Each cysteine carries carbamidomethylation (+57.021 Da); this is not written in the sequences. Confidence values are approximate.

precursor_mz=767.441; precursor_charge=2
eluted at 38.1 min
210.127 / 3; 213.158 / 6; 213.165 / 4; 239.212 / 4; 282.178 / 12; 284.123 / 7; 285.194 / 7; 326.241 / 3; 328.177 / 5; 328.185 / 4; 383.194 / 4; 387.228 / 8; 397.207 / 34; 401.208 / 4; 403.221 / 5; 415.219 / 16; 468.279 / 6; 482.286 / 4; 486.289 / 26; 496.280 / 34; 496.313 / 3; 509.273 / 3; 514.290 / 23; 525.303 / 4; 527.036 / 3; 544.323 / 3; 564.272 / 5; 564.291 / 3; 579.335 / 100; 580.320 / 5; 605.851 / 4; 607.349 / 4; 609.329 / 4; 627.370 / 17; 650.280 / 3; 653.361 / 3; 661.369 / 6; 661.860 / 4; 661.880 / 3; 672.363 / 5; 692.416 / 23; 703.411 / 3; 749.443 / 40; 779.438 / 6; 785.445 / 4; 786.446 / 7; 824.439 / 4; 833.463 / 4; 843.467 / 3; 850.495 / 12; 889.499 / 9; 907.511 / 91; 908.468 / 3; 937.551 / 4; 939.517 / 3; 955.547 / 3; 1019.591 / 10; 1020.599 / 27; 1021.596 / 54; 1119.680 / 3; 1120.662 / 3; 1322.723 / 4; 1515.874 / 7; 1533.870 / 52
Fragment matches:
482.286,y4
579.335,y5
692.416,y6
749.443,y7
850.495,y8
907.511,y9
1020.599,y10
1119.680,y11
661.369,y13 2+
213.158,b2
328.185,b3
415.219,b4
514.290,b5
627.370,b6
785.445,b8
955.547,b10
833.463,y8-NH3
889.499,y9-H2O
397.207,b4-H2O
496.280,b5-H2O
824.439,b9-H2O
937.551,b10-H2O
486.289,a5
1533.870,precursor
First choice: LVDSVIGTGIPHLGR
Probability correct: 99%
Modifications: none; Chemical formula: C68H116N20O20; Theoretical neutral mass: 1532.8675 Da; Intensity explained: 70%; Bond coverage: 10 of 14; From protein: Inositol-1-monophosphatase (BruAb1_1696, Q57BG9); Protein's organism: Brucella abortus; Residues whose order the peaks leave open: L1-V2, H12-R15

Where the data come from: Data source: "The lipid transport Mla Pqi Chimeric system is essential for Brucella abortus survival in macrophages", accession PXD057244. The sample was taken from Brucella abortus. Peptides were produced with trypsin as the protease. For these measurements the instrument was timsTOF Pro.